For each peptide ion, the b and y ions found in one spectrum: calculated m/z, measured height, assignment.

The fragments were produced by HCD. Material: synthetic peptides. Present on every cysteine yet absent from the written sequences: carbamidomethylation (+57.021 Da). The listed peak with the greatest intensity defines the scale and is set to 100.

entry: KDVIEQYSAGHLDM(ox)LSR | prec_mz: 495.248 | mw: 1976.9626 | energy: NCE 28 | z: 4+
175.119[6] y1
244.129[11] b2
262.151[4] y2
293.166[5] b5 2+
343.198[17] b3
357.195[2] b6 2+
368.182[3] y10 3+
375.235[2] y3
410.203[2] b11 3+
422.536[3] y11 3+
444.224[9] y7 2+
456.282[30] b4
472.735[24] y8 2+
508.253[35] y9 2+
522.270[6] y4
551.769[100] y10 2+
585.324[22] b5
614.801[5] b11 2+
633.301[47] y11 2+
637.297[10] y5
697.330[5] y12 2+
713.383[25] b6
750.381[11] y6
END

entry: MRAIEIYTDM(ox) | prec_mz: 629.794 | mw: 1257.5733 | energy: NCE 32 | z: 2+
166.053[100] y1
281.080[78] y2
288.149[6] b2
301.160[1] b5 2+
359.186[4] b3
382.128[29] y3
472.270[13] b4
489.758[2] b8 2+
545.191[12] y4
601.313[88] b5
714.397[81] b6
877.460[55] b7
978.508[19] b8
1093.535[43] b9
END

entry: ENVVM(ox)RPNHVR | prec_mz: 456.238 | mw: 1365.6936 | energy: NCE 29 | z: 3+
175.119[5] y1
206.127[2] y3 2+
244.093[11] b2
274.187[2] y2
311.675[1] y5 2+
343.161[2] b3
389.725[19] y6 2+
411.246[2] y3
442.230[1] b4
463.243[82] y7 2+
512.777[100] y8 2+
525.289[1] y4
562.311[40] y9 2+
596.798[1] b10 2+
619.333[11] y10 2+
622.342[7] y5
END

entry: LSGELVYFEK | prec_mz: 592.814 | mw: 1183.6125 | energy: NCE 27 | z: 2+
147.113[5] y1
201.123[39] b2
258.145[5] b3
276.155[6] y2
387.187[16] b4
399.723[1] y6 2+
423.224[16] y3
464.245[1] y7 2+
492.755[1] y8 2+
500.271[3] b5
536.271[2] y9 2+
586.287[35] y4
599.340[2] b6
685.356[32] y5
762.403[1] b7
798.440[38] y6
909.472[1] b8
927.482[9] y7
984.504[100] y8
1071.536[89] y9
END

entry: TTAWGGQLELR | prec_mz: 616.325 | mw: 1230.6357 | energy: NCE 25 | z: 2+
175.119[4] y1
203.103[22] b2
274.140[16] b3
288.203[8] y2
386.719[1] y7 2+
417.246[7] y3
460.219[12] b4
479.759[21] y8 2+
515.277[23] y9 2+
517.241[5] b5
530.330[7] y4
565.801[3] y10 2+
574.262[1] b6
658.388[4] y5
702.321[1] b7
715.410[21] y6
772.431[100] y7
815.405[1] b8
944.447[1] b9
958.510[49] y8
1029.548[34] y9
1057.531[1] b10
1130.595[1] y10
END

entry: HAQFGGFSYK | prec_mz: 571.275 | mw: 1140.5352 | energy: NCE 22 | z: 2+
147.113[15] y1
209.103[100] b2
310.176[10] y2
337.162[15] b3
373.174[1] b7 2+
397.208[6] y3
416.690[2] b8 2+
467.227[1] y8 2+
484.230[9] b4
502.745[1] y9 2+
541.252[1] b5
544.277[1] y4
598.273[2] b6
601.298[3] y5
658.320[12] y6
745.342[6] b7
805.388[22] y7
832.374[8] b8
933.446[59] y8
995.437[9] b9
1004.484[34] y9
END

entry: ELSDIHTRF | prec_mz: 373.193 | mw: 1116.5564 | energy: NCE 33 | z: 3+
166.086[76] y1
280.651[60] y4 2+
322.187[19] y2
337.193[16] y5 2+
423.235[61] y3
438.222[38] y7 2+
560.294[100] y4
673.378[16] y5
788.405[12] y6
END

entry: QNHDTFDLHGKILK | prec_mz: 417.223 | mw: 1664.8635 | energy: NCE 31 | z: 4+
147.113[76] y1
187.144[4] y3 2+
232.490[3] y6 3+
248.101[3] b4 2+
260.197[35] y2
270.185[7] y7 3+
279.702[2] y5 2+
308.527[2] y8 3+
348.232[100] y6 2+
357.550[2] y9 3+
373.281[16] y3
380.168[5] b3
404.774[54] y7 2+
462.287[70] y8 2+
475.261[8] y12 3+
495.195[4] b4
501.376[6] y4
535.821[22] y9 2+
558.397[80] y5
586.345[10] y10 2+
643.859[7] y11 2+
695.456[33] y6
808.540[5] y7
923.567[5] y8
END